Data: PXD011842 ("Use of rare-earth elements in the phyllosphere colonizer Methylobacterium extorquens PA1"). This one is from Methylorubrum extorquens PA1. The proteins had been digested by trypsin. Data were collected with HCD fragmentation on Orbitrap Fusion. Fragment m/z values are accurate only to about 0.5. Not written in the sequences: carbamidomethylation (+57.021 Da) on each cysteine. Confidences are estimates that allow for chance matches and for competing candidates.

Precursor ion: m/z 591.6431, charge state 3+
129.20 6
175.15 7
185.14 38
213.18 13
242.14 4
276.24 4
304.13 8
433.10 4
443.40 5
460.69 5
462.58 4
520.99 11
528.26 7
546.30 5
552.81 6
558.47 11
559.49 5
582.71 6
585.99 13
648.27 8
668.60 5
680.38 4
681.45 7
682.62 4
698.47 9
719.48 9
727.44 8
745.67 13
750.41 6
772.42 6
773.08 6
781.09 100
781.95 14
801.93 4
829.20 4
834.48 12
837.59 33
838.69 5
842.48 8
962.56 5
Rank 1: VLAIREEKDASQEER
Conf.: confident, 99%
Theoretical neutral mass: 1771.9064 Da | Mass error: +0.6 ppm | Cleavages seen: 11 of 14 | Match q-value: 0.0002 | Residues the ladder does not order: I4-E6, S11-Q12
Fragment assignments:
175.15: y1
185.14: a2
213.18: b2
304.13: y2
433.10: y3
520.99: y13+++
546.30: y9++
585.99: p-H2O+++
648.27: y5
719.48: y6
745.67: y12++
781.09: y13++
834.48: y7
837.59: y14++
962.56: y8